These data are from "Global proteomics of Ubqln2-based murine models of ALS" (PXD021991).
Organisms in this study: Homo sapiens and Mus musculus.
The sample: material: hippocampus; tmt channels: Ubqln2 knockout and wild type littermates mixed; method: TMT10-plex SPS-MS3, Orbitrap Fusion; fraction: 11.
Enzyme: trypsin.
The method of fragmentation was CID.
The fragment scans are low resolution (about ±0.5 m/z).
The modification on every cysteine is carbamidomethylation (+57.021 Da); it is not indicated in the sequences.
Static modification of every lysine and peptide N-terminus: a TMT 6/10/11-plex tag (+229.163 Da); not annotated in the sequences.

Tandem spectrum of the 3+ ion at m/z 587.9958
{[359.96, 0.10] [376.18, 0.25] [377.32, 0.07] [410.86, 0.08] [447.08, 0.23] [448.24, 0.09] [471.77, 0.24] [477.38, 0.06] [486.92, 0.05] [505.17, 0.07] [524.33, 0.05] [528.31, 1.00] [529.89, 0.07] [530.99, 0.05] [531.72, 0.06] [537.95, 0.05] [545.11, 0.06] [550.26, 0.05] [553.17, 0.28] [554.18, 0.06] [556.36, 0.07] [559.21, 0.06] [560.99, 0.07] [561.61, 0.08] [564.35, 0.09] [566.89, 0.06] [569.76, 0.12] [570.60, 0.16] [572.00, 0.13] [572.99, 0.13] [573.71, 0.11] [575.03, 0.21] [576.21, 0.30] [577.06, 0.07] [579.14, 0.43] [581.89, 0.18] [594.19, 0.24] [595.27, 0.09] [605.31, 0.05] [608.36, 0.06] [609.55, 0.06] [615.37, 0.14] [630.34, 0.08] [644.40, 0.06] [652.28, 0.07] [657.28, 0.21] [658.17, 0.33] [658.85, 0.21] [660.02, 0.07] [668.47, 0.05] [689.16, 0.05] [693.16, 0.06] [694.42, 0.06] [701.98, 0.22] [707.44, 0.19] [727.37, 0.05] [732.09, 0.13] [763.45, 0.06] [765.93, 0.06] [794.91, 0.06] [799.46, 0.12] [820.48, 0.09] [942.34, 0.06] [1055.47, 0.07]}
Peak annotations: 359.96 [y3+], 447.08 [y4+], 594.19 [y5+], 820.48 [y7+], 410.86 [y7++], 553.17 [y10++], 942.34 [b7+], 471.77 [b7++], 1055.47 [b8+], 528.31 [b8++], 658.85 [b10++], 701.98 [b11++], 765.93 [b12++], 630.34 [a4+], 576.21 [b9-H2O++ or y5-H2O+], 707.44 [y6+ or y13-H2O++], 581.89 [p-H2O+++], 448.24 [y4+ isotope], 595.27 [y5+ isotope]
Ranked matches:
- TTEPNGLLLFSQGR - 99%
Modifications: only the fixed ones; Elemental formula: C75[13C]4H129N20[15N]O24; Calculated monoisotopic mass: 1760.9624 Da; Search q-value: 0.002